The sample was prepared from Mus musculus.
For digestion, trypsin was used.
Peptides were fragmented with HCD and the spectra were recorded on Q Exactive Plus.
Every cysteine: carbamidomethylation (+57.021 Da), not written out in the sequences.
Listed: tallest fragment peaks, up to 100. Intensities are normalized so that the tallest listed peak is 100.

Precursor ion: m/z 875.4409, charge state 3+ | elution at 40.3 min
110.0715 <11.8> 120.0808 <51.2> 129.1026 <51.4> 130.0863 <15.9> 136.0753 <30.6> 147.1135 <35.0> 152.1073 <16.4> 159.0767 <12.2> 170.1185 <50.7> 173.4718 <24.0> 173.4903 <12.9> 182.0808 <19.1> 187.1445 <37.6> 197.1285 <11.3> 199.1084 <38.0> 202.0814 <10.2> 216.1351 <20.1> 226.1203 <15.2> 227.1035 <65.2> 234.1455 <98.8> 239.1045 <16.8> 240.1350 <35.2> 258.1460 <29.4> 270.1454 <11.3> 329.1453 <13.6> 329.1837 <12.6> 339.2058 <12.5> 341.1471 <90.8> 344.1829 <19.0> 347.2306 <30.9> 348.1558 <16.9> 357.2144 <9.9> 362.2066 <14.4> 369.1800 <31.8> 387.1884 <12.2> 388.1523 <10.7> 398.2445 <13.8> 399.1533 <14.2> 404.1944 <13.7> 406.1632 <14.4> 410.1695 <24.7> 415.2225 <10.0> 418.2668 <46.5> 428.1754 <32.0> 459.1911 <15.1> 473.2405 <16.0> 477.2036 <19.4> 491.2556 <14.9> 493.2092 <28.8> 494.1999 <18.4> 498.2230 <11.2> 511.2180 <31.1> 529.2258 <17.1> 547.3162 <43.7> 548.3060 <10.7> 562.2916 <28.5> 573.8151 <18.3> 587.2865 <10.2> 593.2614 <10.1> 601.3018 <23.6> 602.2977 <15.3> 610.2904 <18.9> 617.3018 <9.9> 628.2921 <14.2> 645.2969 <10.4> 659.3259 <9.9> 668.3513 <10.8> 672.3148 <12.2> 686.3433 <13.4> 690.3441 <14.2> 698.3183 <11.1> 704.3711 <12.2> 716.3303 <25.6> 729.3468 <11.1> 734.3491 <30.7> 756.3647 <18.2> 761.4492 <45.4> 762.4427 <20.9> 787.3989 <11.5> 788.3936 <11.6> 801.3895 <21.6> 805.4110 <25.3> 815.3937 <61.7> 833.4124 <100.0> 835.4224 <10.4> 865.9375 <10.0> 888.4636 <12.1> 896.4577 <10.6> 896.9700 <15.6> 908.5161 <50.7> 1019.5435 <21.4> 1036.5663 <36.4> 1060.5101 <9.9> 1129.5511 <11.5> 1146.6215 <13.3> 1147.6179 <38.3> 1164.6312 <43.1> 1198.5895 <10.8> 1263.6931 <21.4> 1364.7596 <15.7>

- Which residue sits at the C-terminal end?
  That is lysine (K).

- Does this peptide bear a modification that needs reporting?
  Yes, it bears hydroxyisobutyrylation on K17.

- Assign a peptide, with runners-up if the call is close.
  EKEEFAVPENSTVQQFK(+86.04)EAISK [90%]

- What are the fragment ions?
  120.08 imm(F), 129.10 y1-H2O, 130.09 y1-NH3, 147.11 y1, 197.13 int. VP, 199.11 int. PE-CO, 202.08 int. NS, 216.14 y2-H2O, 227.10 int. PE, 234.15 y2, 240.14 b2-H2O, 258.15 b2, 329.18 int. TVQ, 341.15 int. PEN, 344.18 int. K(+86.04)E, 347.23 y3, 348.16 int. EFA, 362.21 int. FK(+86.04), 369.18 b3-H2O, 387.19 b3, 388.15 int. EEF-H2O, 404.19 int. QQF, 406.16 int. EEF, 415.22 int. K(+86.04)EA, 418.27 y4, 473.24 int. FK(+86.04)E-H2O, 477.20 int. EEFA, 491.26 int. FK(+86.04)E, 498.22 b4-H2O, 529.23 int. PENST, 547.32 y5, 562.29 int. FK(+86.04)EA, 573.82 y9-H2O^2+, 587.29 b10^2+, 628.29 int. PENSTV, 645.30 b5-H2O, 672.31 b12-H2O^2+, 716.33 b6-H2O, 734.35 b6, 761.45 y6, 805.41 a7, 815.39 b7-H2O, 833.41 b7, 896.46 y15^2+, 908.52 y7, 1019.54 y8-NH3, 1036.57 y8, 1146.62 y9-H2O, 1147.62 y9-NH3, 1164.63 y9, 1263.69 y10, 1364.76 y11

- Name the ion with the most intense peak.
  m/z 833.4124, ion b7, the first 7 residues (EKEEFAV), charge 1+.

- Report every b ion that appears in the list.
  b2, b3, b6, b7 and b10.

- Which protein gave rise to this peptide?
  Ubiquilin-2 (Ubqln2, Q9QZM0), residues 42 to 63.

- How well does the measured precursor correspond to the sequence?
  The calculated m/z equals 875.4412; accordingly, the error equals -0.3 ppm.